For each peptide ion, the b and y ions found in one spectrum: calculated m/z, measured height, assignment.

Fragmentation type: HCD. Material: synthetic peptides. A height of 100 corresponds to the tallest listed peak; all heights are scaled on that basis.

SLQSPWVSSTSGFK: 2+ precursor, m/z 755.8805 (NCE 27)
(147.113,2.0) [y1]  (201.123,18.0) [b2]
(329.182,20.0) [b3]  (351.203,1.0) [y3]
(357.177,4.0) [y7²⁺]  (416.214,23.0) [b4]
(438.235,3.0) [y4]  (513.267,1.0) [b5]
(539.282,3.0) [y5]  (548.277,30.0) [y10²⁺]
(591.793,8.0) [y11²⁺]  (626.314,8.0) [y6]
(655.822,8.0) [y12²⁺]  (699.346,2.0) [b6]
(713.346,37.0) [y7]  (798.414,3.0) [b7]
(812.415,15.0) [y8]  (998.494,11.0) [y9]
(1095.547,100.0) [y10]  (1182.579,48.0) [y11]
(1310.638,8.0) [y12]

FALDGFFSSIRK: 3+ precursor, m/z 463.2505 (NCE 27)
(147.113,2.0) [y1]  (219.113,37.0) [b2]
(295.685,4.0) [y5²⁺]  (303.214,3.0) [y2]
(332.197,1.0) [b3]  (369.219,9.0) [y6²⁺]
(416.298,3.0) [y3]  (442.753,4.0) [y7²⁺]
(447.224,1.0) [b4]  (471.264,41.0) [y8²⁺]
(503.330,14.0) [y4]  (504.245,3.0) [b5]
(528.777,46.0) [y9²⁺]  (585.319,100.0) [y10²⁺]
(590.362,44.0) [y5]  (620.838,57.0) [y11²⁺]
(651.314,3.0) [b6]  (737.430,33.0) [y6]
(884.499,4.0) [y7]  (941.520,10.0) [y8]
(1056.547,11.0) [y9]

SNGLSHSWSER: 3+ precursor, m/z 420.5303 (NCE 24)
(175.119,8.0) [y1]  (196.100,1.0) [y3²⁺]
(202.082,22.0) [b2]  (259.104,4.0) [b3]
(304.162,4.0) [y2]  (391.194,17.0) [y3]
(401.186,18.0) [y6²⁺]  (444.702,74.0) [y7²⁺]
(501.244,6.0) [y8²⁺]  (529.754,100.0) [y9²⁺]
(577.273,15.0) [y4]  (586.776,16.0) [y10²⁺]
(664.305,39.0) [y5]  (801.364,7.0) [y6]
(888.396,9.0) [y7]

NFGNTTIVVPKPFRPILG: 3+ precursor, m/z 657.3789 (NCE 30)
(189.123,4.0) [y2]  (262.119,27.0) [b2]
(319.140,9.0) [b3]  (400.245,4.0) [y7²⁺]
(512.819,23.0) [y9²⁺]  (562.353,11.0) [y10²⁺]
(586.327,6.0) [b11²⁺]  (611.887,9.0) [y11²⁺]
(668.429,7.0) [y12²⁺]  (702.430,3.0) [y6]
(718.953,17.0) [y13²⁺]  (769.477,17.0) [y14²⁺]
(799.482,42.0) [y7]  (826.498,20.0) [y15²⁺]
(855.009,93.0) [y16²⁺]  (927.577,6.0) [y8]
(928.543,8.0) [y17²⁺]  (1024.630,100.0) [y9]
(1123.699,18.0) [y10]  (1222.767,17.0) [y11]

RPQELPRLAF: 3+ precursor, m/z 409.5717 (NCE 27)
(166.086,15.0) [y1]  (191.614,2.0) [b3²⁺]
(254.161,22.0) [b2]  (256.135,4.0) [b4²⁺]
(302.184,7.0) [y5²⁺]  (312.677,2.0) [b5²⁺]
(382.220,13.0) [b3]  (439.254,9.0) [b7²⁺]
(495.796,6.0) [b8²⁺]  (506.309,2.0) [y4]
(511.262,85.0) [b4]  (531.314,24.0) [b9²⁺]
(603.361,100.0) [y5]  (624.346,4.0) [b5]
(716.445,3.0) [y6]

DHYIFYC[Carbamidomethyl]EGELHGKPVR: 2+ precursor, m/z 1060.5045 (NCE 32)
(175.119,6.0) [y1]  (253.093,76.0) [b2]
(371.240,20.0) [y3]  (416.156,100.0) [b3]
(499.335,4.0) [y4]  (529.241,28.0) [b4]
(556.357,14.0) [y5]  (676.309,13.0) [b5]
(693.415,11.0) [y6]  (722.854,2.0) [y12²⁺]
(796.388,4.0) [y13²⁺]  (806.500,10.0) [y7]
(839.372,5.0) [b6]  (852.930,3.0) [y14²⁺]
(934.462,7.0) [y15²⁺]  (935.542,2.0) [y8]
(992.564,16.0) [y9]  (999.403,2.0) [b7]
(1002.991,8.0) [y16²⁺]  (1121.606,9.0) [y10]
(1128.446,2.0) [b8]  (1281.637,23.0) [y11]
(1314.510,2.0) [b10]  (1444.700,28.0) [y12]
(1564.653,1.0) [b12]  (1591.769,39.0) [y13]
(1704.853,18.0) [y14]  (1749.769,2.0) [b14]
(1867.916,6.0) [y15]

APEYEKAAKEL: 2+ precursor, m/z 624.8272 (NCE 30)
(169.097,29.0) [b2]  (261.145,14.0) [y2]
(298.140,33.0) [b3]  (389.239,15.0) [y3]
(460.277,10.0) [y4]  (494.759,16.0) [b9²⁺]
(531.314,9.0) [y5]  (540.782,12.0) [y9²⁺]
(559.280,52.0) [b10²⁺]  (589.309,100.0) [y10²⁺]
(659.409,11.0) [y6]  (788.451,18.0) [y7]
(789.378,9.0) [b7]  (860.415,15.0) [b8]
(951.515,30.0) [y8]  (988.510,10.0) [b9]
(1080.557,19.0) [y9]

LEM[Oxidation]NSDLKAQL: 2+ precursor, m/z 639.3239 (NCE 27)
(132.102,14.0) [y1]  (243.134,89.0) [b2]
(260.160,19.0) [y2]  (331.198,13.0) [y3]
(390.169,27.0) [b3]  (459.293,39.0) [y4]
(474.229,2.0) [b8²⁺]  (504.212,10.0) [b4]
(509.747,45.0) [b9²⁺]  (518.261,100.0) [y9²⁺]
(572.377,30.0) [y5]  (573.777,44.0) [b10²⁺]
(582.782,26.0) [y10²⁺]  (591.244,11.0) [b5]
(687.404,33.0) [y6]  (706.271,22.0) [b6]
(774.436,37.0) [y7]  (819.355,23.0) [b7]
(888.479,53.0) [y8]  (947.450,9.0) [b8]
(1018.487,38.0) [b9]  (1035.514,59.0) [y9]
(1146.546,12.0) [b10]  (1164.557,10.0) [y10]

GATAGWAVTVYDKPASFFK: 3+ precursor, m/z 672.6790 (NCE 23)
(129.066,4.0) [b2]  (147.113,3.0) [y1]
(230.114,15.0) [b3]  (294.181,2.0) [y2]
(301.151,6.0) [b4]  (358.172,4.0) [b5]
(412.737,1.0) [y7²⁺]  (544.251,2.0) [b6]
(551.782,2.0) [y9²⁺]  (601.316,2.0) [y10²⁺]
(615.289,1.0) [b7]  (651.840,5.0) [y11²⁺]
(696.372,4.0) [y6]  (701.374,12.0) [y12²⁺]
(736.893,33.0) [y13²⁺]  (824.466,3.0) [y7]
(829.932,28.0) [y14²⁺]  (858.443,100.0) [y15²⁺]
(893.962,34.0) [y16²⁺]  (935.462,1.0) [b18²⁺]
(939.493,2.0) [y8]  (944.486,18.0) [y17²⁺]
(1102.557,4.0) [y9]  (1302.673,2.0) [y11]

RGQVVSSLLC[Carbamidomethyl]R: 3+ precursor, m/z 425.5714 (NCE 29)
(171.598,1.0) [b3²⁺]  (175.119,17.0) [y1]
(224.620,1.0) [y3²⁺]  (270.666,5.0) [b5²⁺]
(314.182,7.0) [b6²⁺]  (335.150,16.0) [y2]
(342.188,43.0) [b3]  (441.257,100.0) [b4]
(448.234,48.0) [y3]  (540.325,16.0) [b5]
(561.318,19.0) [y4]  (627.357,5.0) [b6]
(648.350,25.0) [y5]  (714.389,11.0) [b7]
(735.382,80.0) [y6]  (827.473,2.0) [b8]
(834.450,4.0) [y7]

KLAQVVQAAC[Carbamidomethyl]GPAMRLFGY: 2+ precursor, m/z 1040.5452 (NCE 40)
(182.081,42.4) [y1]  (242.186,42.4) [b2]
(313.223,45.5) [b3]  (441.282,24.2) [b4]
(540.350,51.5) [b5]  (639.419,27.3) [b6]
(655.356,42.4) [y5]  (786.397,24.2) [y6]
(857.434,12.1) [y7]  (954.487,57.5) [y8]
(976.498,12.1) [y18²⁺]  (1011.508,100.0) [y9]
(1171.539,75.7) [y10]  (1242.576,97.0) [y11]
(1313.613,97.0) [y12]  (1441.672,66.6) [y13]
(1540.740,39.4) [y14]

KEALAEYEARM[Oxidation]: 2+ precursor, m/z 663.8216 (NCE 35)
(166.053,24.2) [y1]  (258.145,54.5) [b2]
(322.154,9.1) [y2]  (329.182,78.8) [b3]
(393.191,45.5) [y3]  (442.266,30.3) [b4]
(513.303,15.1) [b5]  (522.234,18.2) [y4]
(581.299,9.1) [b10²⁺]  (642.346,12.1) [b6]
(685.297,42.4) [y5]  (805.409,6.1) [b7]
(814.340,42.4) [y6]  (885.377,69.7) [y7]
(934.452,45.5) [b8]  (998.461,24.2) [y8]
(1005.489,100.0) [b9]  (1069.498,39.4) [y9]
(1198.541,15.1) [y10]